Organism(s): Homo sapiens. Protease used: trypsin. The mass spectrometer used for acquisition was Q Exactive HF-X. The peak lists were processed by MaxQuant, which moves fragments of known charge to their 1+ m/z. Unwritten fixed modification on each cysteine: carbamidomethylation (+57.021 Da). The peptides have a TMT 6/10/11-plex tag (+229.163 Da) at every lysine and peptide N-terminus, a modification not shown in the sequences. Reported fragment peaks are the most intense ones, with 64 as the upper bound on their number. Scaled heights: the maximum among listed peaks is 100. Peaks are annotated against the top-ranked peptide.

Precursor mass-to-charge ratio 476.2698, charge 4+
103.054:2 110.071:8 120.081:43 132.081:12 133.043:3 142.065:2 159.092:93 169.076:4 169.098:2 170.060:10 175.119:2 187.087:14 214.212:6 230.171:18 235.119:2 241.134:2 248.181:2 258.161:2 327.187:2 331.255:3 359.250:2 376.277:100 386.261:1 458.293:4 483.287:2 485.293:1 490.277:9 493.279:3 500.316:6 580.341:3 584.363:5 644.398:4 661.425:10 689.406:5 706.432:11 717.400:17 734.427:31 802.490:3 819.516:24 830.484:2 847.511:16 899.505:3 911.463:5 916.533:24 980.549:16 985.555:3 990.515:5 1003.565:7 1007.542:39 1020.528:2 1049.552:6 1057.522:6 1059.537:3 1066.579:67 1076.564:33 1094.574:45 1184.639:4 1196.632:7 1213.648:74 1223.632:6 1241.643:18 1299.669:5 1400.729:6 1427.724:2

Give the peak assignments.
376.277 → y1 +K
661.425 → y3 +WV
500.316 → b2 +NR
734.427 → b4 +PH
847.511 → b5 +I
1007.542 → b6 +C
1094.574 → b7 +S
1241.643 → b8 +F
1427.724 → b9 +W
359.250 → y1-NH3
644.398 → y3-NH3
483.287 → b2-NH3
580.341 → b3-NH3
717.400 → b4-NH3
830.484 → b5-NH3
990.515 → b6-NH3
1076.564 → b7-H2O
1223.632 → b8-H2O
706.432 → a4
819.516 → a5
1066.579 → a7
1213.648 → a8
235.119 → PH internal
110.071 → immonium H
120.081 → immonium F
133.043 → immonium C(cam)
159.092 → immonium W
230.171 → intact tag

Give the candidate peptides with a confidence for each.
1. NRPHICSFWVK - 0.99

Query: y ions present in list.
y1 and y3.